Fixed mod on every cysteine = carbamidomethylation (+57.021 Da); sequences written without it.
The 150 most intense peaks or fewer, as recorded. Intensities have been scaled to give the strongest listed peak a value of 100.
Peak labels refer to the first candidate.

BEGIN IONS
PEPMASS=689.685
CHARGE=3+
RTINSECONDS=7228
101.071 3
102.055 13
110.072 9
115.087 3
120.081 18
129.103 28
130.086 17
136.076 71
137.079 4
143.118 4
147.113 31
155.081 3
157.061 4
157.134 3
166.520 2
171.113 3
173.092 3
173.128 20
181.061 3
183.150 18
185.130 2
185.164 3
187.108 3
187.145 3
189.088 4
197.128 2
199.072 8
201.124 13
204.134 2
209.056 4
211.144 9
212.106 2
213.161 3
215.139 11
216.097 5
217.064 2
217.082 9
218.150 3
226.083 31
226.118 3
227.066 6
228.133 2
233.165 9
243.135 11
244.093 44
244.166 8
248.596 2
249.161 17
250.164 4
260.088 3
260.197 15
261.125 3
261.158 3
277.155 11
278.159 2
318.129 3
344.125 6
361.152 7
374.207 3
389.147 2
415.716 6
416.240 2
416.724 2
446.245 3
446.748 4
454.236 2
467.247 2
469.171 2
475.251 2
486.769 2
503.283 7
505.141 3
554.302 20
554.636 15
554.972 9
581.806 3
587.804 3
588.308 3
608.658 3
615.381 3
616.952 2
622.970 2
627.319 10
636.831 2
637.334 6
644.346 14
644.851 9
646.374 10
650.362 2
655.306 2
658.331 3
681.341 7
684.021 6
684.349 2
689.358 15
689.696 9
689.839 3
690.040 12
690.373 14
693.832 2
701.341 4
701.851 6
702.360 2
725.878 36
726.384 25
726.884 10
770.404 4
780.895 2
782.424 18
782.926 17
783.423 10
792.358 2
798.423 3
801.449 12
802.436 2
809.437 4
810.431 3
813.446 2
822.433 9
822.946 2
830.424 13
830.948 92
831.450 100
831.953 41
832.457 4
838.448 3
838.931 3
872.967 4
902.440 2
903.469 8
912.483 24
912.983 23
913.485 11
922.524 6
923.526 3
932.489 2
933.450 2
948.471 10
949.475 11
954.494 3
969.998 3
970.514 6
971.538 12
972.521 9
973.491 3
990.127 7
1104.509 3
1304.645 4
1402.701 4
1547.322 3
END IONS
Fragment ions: 147.11 y1 +K | 260.20 y2 +L | 503.28 y4 +NE | 830.42 y7 +PTE | 415.72 y7^2 | 587.80 y10^2 +RST | 644.35 y11^2 +I | 725.88 y12^2 +Y | 782.42 y13^2 +L | 830.95 y14^2 +P | 554.30 y14^3 | 912.48 y15^2 +Y | 608.66 y15^3 | 244.09 b2 +EN | 129.10 y1-H2O | 130.09 y1-NH3 | 822.43 y14-NH3^2 | 903.47 y15-H2O^2 | 226.08 b2-H2O | 227.07 b2-NH3 | 389.15 b3-H2O | 102.06 a1 | 216.10 a2 | 183.15 internal PL-CO | 189.09 internal ST | 211.14 internal PL | 215.14 internal EL-CO | 243.14 internal EL | 249.16 internal LY-CO | 261.13 internal YP | 277.16 internal LY | 374.21 internal YPL | 136.08 imm. Y | 137.08 imm. Y isotope | 250.16 internal LY-CO isotope | 278.16 internal LY isotope | 554.64 y14^3 isotope | 554.97 y14^3 2nd isotope | 588.31 y10^2 isotope | 644.85 y11^2 isotope | 726.38 y12^2 isotope | 726.88 y12^2 2nd isotope | 782.93 y13^2 isotope | 783.42 y13^2 2nd isotope | 831.45 y14^2 isotope | 831.95 y14^2 2nd isotope | 832.46 y14^2 3rd isotope | 912.98 y15^2 isotope | 913.49 y15^2 2nd isotope
Peptide: ENYPLYIRSTPTENELK
Probability correct: 99%
Competing matches: -
Chemical formula: C92H143N23O31
Cleavages seen: 10 of 16
Species: Homo sapiens

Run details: The specimen is from Homo sapiens. Sample conditions: method: Q Exactive, LC-MS/MS. Cleaved with trypsin. Frag. method: HCD.